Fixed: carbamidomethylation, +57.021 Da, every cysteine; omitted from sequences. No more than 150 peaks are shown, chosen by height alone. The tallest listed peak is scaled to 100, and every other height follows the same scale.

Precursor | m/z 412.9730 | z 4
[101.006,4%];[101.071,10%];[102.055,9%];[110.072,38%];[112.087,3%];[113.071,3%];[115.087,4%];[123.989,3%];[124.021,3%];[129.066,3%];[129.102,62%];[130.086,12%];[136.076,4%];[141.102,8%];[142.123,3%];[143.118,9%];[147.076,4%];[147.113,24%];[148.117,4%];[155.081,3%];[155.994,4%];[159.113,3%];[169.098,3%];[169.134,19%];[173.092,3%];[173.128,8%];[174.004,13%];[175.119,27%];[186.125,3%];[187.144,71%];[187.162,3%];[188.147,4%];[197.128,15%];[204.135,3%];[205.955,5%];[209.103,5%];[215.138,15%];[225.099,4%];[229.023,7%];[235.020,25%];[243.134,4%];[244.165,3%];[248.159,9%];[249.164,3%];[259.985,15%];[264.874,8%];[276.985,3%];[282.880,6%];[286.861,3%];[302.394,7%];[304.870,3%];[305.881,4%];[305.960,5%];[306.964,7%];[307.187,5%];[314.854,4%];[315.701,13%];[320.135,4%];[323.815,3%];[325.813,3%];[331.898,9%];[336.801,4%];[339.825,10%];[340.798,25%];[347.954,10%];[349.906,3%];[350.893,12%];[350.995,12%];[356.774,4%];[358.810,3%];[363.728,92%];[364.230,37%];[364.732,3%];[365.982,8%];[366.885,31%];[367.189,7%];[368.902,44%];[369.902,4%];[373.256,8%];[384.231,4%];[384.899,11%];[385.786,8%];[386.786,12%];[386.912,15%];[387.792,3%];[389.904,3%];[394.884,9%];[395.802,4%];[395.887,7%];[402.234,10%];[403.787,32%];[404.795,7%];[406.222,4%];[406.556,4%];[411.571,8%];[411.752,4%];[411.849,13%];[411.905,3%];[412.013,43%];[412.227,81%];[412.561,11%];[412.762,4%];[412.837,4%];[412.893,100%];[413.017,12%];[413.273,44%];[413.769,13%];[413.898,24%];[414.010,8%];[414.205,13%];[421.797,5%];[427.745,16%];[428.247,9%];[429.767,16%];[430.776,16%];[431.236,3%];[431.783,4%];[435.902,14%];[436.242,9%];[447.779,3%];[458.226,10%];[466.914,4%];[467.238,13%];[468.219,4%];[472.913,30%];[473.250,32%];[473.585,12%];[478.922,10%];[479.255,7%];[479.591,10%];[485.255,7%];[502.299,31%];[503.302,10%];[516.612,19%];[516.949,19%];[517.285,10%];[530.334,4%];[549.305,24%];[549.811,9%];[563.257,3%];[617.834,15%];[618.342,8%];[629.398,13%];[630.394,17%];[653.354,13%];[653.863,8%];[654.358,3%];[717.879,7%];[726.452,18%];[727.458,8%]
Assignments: 175.119 y1 +R, 373.256 y3 +VV, 502.299 y4 +E, 630.394 y5 +K, 315.701 y5++, 384.231 y6++ +H, 427.745 y7++ +S, 485.255 y8++ +D, 549.305 y9++ +K, 617.834 y10++ +H, 653.354 y11++ +A, 435.902 y11+++, 717.879 y12++ +E, 478.922 y12+++, 516.612 y13+++ +L, 215.138 b2 +TL, 307.187 y5-NH3++, 197.128 b2-H2O, 187.144 a2, 468.219 int HKDS, 102.055 imm(E), 110.072 imm(H), 112.087 imm(R-NH3), 188.147 a2 isotope, 428.247 y7++ isotope, 479.255 y12+++ isotope, 479.591 y12+++ 2nd isotope, 503.302 y4 isotope, 516.949 y13+++ isotope, 517.285 y13+++ 2nd isotope, 549.811 y9++ isotope
Assignment: TLEAHKDSHKEVVR, probability 0.99
Modifications: none | Molecular formula: C70H117N23O23 | Matched intensity: 25% | Backbone bonds with an ion: 12 of 13 | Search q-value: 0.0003 | Species: Mus musculus | Neutral mass: 1647.863 Da | Order not shown by the fragments: none

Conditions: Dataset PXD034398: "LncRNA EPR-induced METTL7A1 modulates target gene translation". Origin (species): Mus musculus. The study examines how the lncRNA EPR induces Mettl7a1 in mouse mammary gland cells and what METTL7A1 does in the cytoplasm. Mass spectrometry identified proteins co-purifying with FLAG-tagged METTL7A1 in NMuMG cells compared with mock cells, pointing to translation initiation factors and RNA-binding proteins. The proteins were cleaved with trypsin. Data were collected on Q Exactive.